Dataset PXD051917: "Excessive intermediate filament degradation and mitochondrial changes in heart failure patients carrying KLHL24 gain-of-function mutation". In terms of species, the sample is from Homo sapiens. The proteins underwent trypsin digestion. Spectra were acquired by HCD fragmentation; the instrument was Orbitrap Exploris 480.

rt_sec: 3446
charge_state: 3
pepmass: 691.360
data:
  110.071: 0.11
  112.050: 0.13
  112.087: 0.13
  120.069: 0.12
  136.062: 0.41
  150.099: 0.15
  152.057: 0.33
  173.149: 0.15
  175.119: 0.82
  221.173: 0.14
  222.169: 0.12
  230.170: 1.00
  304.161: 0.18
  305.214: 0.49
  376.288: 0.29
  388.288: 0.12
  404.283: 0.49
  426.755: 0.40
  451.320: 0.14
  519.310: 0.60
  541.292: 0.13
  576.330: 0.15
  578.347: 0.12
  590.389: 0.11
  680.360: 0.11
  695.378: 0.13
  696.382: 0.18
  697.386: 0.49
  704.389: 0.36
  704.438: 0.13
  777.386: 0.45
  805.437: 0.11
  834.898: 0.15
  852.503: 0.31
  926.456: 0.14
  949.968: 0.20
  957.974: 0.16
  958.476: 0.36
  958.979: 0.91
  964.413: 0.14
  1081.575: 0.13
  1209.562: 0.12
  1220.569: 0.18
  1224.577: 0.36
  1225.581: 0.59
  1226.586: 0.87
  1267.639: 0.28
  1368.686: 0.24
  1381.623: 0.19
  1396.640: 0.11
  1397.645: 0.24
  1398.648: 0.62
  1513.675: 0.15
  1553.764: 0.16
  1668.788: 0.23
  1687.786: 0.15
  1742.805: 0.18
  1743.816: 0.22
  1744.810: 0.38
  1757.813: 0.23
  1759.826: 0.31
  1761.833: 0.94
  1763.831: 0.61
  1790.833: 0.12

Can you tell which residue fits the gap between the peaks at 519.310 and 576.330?
Gap of 57.020 observed, consistent with residue mass 57.021 for glycine (G).

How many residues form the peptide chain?
13 residues in total.

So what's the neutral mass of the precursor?
The neutral mass is 2071.058 Da, from (m/z − 1.00728) × 3.

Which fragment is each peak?
mz,ion
112.09,imm R-NH3
175.12,y1
305.21,intact tag
376.29,a1
404.28,b1
426.76,y4^2
519.31,b2
541.29,y6^2
576.33,b3
590.39,y2-NH3
704.39,b4
704.44,y3-NH3
777.39,y11^2
805.44,b5
834.90,y12^2
852.50,y4
1081.58,y6
1220.57,b9
1267.64,y8
1368.69,y9
1553.76,y11
1668.79,y12

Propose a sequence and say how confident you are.
[+304.2071]-VDGQTGENDMNK[+304.2071]R 99%

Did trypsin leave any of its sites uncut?
The missed-cleavage count is 1, with no cut after K12.

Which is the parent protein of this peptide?
[F-actin]-monooxygenase MICAL2 (MICAL2, O94851), residues 666 to 678.

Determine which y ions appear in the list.
y1, y4, y6, y8, y9, y11 and y12.